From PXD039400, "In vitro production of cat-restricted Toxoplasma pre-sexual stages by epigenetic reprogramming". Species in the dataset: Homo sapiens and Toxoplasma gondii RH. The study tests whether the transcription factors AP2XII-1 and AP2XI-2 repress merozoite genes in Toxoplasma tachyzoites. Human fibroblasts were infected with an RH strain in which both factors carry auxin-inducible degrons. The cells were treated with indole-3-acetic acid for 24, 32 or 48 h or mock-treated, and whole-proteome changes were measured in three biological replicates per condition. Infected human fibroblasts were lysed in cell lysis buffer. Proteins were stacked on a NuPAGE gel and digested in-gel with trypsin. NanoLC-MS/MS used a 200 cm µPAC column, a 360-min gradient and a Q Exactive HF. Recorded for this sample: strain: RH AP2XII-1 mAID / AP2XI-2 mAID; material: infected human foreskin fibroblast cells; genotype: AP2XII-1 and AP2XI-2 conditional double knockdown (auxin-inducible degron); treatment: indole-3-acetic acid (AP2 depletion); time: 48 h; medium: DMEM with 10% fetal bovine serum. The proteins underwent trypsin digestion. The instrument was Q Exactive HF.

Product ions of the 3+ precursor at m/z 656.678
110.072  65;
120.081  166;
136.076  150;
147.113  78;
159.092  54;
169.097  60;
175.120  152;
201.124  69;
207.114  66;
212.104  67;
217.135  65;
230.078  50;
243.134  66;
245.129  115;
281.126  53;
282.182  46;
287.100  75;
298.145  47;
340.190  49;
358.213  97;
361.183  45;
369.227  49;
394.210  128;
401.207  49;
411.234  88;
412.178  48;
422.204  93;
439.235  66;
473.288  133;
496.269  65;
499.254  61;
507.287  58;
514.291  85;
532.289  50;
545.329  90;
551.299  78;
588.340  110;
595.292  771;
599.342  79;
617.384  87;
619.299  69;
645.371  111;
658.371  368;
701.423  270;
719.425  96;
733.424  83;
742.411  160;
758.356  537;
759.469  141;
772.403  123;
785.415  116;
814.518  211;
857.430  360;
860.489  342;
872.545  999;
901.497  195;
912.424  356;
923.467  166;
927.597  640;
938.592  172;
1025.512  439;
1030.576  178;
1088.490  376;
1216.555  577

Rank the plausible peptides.
APLPFLLQC[+57.0215]AVYPHADR
Conf.: very high

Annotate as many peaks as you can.
| m/z | ion |
|---|---|
| 175.120 | y1 |
| 361.183 | y3 |
| 595.292 | y5 |
| 298.145 | y5++ |
| 758.356 | y6 |
| 857.430 | y7 |
| 1088.490 | y9 |
| 1216.555 | y10 |
| 169.097 | b2 |
| 282.182 | b3 |
| 358.213 | int. LPF |
| 110.072 | H immonium |
| 120.081 | F immonium |
| 136.076 | Y immonium |
Another precursor seems to contribute: NDGVLLLQALTR (2+), giving b2 230.078, b3 287.100, b5 499.254, y7 814.518, y8 927.597